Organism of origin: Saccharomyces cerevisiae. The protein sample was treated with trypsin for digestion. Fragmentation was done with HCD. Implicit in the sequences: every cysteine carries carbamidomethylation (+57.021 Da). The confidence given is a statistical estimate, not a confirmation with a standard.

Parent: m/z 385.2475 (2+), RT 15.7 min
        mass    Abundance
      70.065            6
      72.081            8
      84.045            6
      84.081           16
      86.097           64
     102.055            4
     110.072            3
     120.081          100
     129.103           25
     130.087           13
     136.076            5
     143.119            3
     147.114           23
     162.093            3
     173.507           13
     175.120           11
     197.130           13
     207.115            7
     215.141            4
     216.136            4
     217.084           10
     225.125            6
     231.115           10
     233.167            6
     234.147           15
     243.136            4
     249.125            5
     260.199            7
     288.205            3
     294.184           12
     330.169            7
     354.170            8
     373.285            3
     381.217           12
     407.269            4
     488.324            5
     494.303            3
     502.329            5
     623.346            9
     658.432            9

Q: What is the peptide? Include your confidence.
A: {"PVAELLK": "98%"}

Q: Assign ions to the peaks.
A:
imm(P) 70.065
imm(V) 72.081
imm(E-H2O) 84.045
imm(K-NH3) 84.081
imm(L/I) 86.097
imm(E) 102.055
y1-H2O+ 129.103
y1-NH3+ 130.087
y1+ 147.114
b2+ 197.130
y2+ 260.199
y3+ 373.285
y4+ 502.329

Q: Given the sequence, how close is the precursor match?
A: Computed m/z 385.2445, giving +7.7 ppm error.

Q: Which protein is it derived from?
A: C-1-tetrahydrofolate synthase, cytoplasmic (ADE3, P07245), residues 177 to 183.